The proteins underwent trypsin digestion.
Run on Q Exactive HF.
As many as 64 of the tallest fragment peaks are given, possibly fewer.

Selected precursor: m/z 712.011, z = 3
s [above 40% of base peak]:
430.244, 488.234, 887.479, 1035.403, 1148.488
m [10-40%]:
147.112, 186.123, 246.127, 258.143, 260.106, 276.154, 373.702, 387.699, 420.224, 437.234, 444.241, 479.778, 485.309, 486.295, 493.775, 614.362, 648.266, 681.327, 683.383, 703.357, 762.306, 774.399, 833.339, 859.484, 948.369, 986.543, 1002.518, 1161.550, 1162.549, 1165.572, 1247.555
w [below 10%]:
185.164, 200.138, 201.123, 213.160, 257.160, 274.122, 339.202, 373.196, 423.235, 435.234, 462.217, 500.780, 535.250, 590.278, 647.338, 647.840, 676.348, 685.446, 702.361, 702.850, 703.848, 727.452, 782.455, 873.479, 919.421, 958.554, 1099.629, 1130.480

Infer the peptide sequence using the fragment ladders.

For the precursor at m/z 712.011 in charge state 3+, the neutral mass is 2133.011 Da.

y series from the C-terminal end, starting value H2O + H+ (19.018):
y1 147.112: +128.094 = K
y2 276.154: +129.042 = E
y4 488.234: +212.080 = tentatively D + P, order unknown
y5 648.266: +160.032 = C(+57.02)
y6 762.306: +114.040 = N
y7 833.339: +71.033 = A
y8 948.369: +115.030 = D
y9 1035.403: +87.034 = S
y10 1148.488: +113.085 = L/I
y11 1247.555: +99.067 = V
What is left from the last y ion to MH+: 886.46 = a gap, not read here

b ions: N-terminus first, starting mass one proton (1.007):
b(n) 614.362: +613.355 = a gap, not read here
b(n) 774.399: +160.037 = C(+57.02)
b(n) 887.479: +113.080 = L/I
b(n) 986.543: +99.064 = V
b(n) 1099.629: +113.086 = L/I

These steps get as far as {613.355}C[+57.0215]LVLSDANC[+57.0215]{212.080}EK, leaving the gaps open. Each L may be isoleucine.

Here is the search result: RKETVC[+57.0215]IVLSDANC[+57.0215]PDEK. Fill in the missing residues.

- RKETV: calculated 613.355, observed 613.355
- PD: calculated 212.080, observed 212.080
Whole peptide: calculated 2133.019 Da, measured 2133.011.

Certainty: 99%
Peak assignments:
ion	m/z
y1	147.112
y2	276.154
y4	488.234
y5	648.266
y6	762.306
y7	833.339
y8	948.369
y9	1035.403
y10	1148.488
y11	1247.555
b5	614.362
b6	774.399
b6++	387.699
b7	887.479
b7++	444.241
b8	986.543
b8++	493.775
b9	1099.629
y2-H2O	258.143
y10-H2O	1130.480
b7-H2O++	435.234
a7	859.484
a8	958.554
int IV-CO	185.164
int TV	201.123
int IV	213.160
int C[+57.0215]I-CO	246.127
int VC[+57.0215]	260.106
int C[+57.0215]I	274.122